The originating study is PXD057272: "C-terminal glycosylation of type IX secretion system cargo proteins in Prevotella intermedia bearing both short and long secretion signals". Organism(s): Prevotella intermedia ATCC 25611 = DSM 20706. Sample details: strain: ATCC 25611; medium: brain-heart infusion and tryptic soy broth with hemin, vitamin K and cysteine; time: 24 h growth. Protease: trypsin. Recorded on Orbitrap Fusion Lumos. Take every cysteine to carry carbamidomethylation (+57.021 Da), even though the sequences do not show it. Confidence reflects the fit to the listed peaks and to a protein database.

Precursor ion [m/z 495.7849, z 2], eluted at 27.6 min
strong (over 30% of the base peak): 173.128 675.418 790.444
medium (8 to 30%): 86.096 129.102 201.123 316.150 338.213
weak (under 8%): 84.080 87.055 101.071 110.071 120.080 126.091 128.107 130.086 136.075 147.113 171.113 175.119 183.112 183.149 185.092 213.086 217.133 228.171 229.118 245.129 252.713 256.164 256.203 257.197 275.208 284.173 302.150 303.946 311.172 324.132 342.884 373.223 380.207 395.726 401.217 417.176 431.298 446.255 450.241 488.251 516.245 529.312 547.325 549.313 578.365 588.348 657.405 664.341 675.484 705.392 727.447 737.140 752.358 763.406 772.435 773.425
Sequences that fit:
- SIDPFGVKK	high, 99%
PTMs: none
Backbone bonds with an ion: 6 of 8
From protein: Phospho-N-acetylmuramoyl-pentapeptide-transferase (mraY, A0A2M8M9N1)
Location: 62-70
Taxon: Prevotella intermedia
Order not fixed by the main ion series: S1-I2, G6-V7
Ion assignments: 84.08 = immonium K-NH3; 86.10 = immonium L/I; 120.08 = immonium F; 129.10 = y1-H2O; 130.09 = y1-NH3; 147.11 = y1; 173.13 = a2; 183.11 = b2-H2O; 185.09 = internal-DP-CO; 201.12 = b2; 213.09 = internal-DP; 217.13 = internal-PF-CO; 228.17 = internal-VK; 229.12 = internal-ID; 245.13 = internal-PF; 257.20 = y2-H2O; 275.21 = y2; 302.15 = internal-PFG; 316.15 = b3; 338.21 = y6^2; 395.73 = y7^2; 401.22 = internal-PFGV; 417.18 = internal-DPFG; 431.30 = y4; 529.31 = internal-PFGVK; 578.37 = y5; 675.42 = y6; 772.44 = y7-H2O; 773.43 = y7-NH3; 790.44 = y7